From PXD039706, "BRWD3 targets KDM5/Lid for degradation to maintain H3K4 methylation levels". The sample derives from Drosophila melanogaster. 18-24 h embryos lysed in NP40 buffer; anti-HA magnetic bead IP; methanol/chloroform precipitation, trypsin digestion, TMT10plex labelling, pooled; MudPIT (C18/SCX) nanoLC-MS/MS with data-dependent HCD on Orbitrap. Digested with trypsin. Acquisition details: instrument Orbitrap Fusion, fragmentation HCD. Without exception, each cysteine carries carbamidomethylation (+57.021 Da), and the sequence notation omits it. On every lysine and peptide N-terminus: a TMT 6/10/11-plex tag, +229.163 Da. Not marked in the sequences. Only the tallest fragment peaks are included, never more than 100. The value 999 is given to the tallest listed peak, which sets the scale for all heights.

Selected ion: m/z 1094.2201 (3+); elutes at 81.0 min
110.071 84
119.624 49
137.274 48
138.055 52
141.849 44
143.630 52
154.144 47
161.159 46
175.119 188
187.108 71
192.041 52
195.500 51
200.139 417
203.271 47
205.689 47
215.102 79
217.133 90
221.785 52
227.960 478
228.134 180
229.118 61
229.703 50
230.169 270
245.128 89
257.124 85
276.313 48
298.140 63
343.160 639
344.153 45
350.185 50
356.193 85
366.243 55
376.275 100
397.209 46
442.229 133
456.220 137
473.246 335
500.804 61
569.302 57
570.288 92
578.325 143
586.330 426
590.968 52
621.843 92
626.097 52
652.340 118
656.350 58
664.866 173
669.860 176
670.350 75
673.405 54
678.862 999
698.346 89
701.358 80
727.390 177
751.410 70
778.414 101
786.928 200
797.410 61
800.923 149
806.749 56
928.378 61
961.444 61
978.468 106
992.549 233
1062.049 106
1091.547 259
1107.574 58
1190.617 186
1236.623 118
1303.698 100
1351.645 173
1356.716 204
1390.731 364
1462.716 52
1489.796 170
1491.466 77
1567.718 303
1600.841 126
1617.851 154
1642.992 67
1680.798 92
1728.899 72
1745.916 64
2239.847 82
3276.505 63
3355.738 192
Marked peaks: {"y1": 175.119, "y6": 652.340, "y7": 751.410, "y9": 992.549, "y10": 1107.574, "y11": 1236.623, "y12": 1351.645, "y14": 1567.718, "y15": 1680.798, "b5^2+": 578.325, "b6^2+": 621.843, "b7": 1356.716, "b7^2+": 678.862, "b8^2+": 727.390, "b9": 1600.841, "b9^2+": 800.923, "b7-H2O^2+": 669.860, "b7-NH3^2+": 670.350, "whole tag": 230.169}
What it could be:
- YKFEESNPFISEDEDIQVASVGYR | almost certain, 99%
Calculated monoisotopic mass: 3279.6341 Da
Share of listed intensity explained: 32%
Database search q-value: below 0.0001
From protein: Eukaryotic translation initiation factor 3 subunit D-1 (eIF3d1, Q9VCK0)
Residues: 343-366
Species: Drosophila melanogaster
Neutral mass: 3279.638 Da